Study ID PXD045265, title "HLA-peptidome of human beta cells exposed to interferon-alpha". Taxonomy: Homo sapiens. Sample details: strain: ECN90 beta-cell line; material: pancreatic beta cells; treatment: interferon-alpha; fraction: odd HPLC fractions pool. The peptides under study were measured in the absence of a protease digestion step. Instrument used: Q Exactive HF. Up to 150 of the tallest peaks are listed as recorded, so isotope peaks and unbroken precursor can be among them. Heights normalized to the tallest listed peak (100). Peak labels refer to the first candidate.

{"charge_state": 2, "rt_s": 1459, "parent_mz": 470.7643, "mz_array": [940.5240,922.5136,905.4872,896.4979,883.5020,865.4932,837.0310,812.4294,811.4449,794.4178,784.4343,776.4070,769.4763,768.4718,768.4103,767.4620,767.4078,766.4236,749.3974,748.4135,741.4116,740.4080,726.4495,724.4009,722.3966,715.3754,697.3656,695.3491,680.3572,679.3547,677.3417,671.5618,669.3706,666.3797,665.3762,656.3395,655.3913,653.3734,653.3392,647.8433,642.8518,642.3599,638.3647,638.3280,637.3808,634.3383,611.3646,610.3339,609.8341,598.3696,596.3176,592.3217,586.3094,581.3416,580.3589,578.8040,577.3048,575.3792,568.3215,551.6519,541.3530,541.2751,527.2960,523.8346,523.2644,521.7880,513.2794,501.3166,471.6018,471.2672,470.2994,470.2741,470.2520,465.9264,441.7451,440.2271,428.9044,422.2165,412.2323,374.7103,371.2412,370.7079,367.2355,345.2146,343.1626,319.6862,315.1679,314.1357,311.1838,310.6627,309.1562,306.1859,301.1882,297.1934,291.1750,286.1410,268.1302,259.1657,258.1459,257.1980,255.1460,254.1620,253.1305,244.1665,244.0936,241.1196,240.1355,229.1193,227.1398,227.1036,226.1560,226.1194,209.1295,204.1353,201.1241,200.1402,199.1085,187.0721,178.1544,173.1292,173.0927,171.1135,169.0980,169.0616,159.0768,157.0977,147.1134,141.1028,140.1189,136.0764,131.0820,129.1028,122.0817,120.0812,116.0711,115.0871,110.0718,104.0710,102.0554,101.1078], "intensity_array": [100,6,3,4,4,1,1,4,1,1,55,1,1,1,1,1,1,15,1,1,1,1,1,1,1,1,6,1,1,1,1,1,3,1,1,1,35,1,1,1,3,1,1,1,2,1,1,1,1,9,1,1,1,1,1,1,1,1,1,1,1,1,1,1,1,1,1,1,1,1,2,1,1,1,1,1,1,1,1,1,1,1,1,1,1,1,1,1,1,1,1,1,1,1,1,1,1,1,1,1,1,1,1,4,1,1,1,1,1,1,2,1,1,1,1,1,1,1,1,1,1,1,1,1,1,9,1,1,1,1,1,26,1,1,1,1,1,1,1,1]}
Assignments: y(1) +K (147.1134), y(2) +P (244.1665), y(3) +T (345.2146), y(4) +R (501.3166), y(5) +P (598.3696), y(6) +G (655.3913), y(7) +E (784.4343), y(8) +V (883.5020), b(2) +GV (157.0977), b(3) +E (286.1410), b(4) +G (343.1626), b(6) +PR (596.3176), b(7) +T (697.3656), b(8) +P (794.4178), y(2)-H2O (226.1560), y(2)-NH3 (227.1398), y(5)-H2O (580.3589), y(5)-NH3 (581.3416), y(5)-NH3++ (291.1750), y(6)-H2O (637.3808), y(6)-NH3 (638.3647), y(6)-NH3++ (319.6862), y(7)-H2O (766.4236), y(7)-NH3 (767.4078), y(8)-H2O (865.4932), b(3)-H2O (268.1302), b(7)-H2O (679.3547), b(8)-H2O (776.4070), a(2) (129.1028), a(3) (258.1459), a(4) (315.1679), a(6) (568.3215), a(7) (669.3706), prec (940.5240), internal EG-CO (159.0768), internal EG-H2O (169.0616), internal TP-CO (171.1135), internal EG (187.0721), internal TP (199.1085), internal VE-CO (201.1241), internal VE (229.1193), internal PR (254.1620), internal GPR (311.1838), internal GPRT (412.2323), internal EGPR (440.2271), immonium K (101.1078), immonium E (102.0554), b(7)-H2O iso1 (680.3572), y(7)-NH3 iso1 (768.4103)
Suggested sequence: GVEGPRTPK
Certainty: 0.99
Modified residues: none; Elemental formula: C40H69N13O13; Monoisotopic mass: 939.5138 Da; Explained intensity: 85%; Bond coverage: 8 of 8; Residues the ladder does not order: none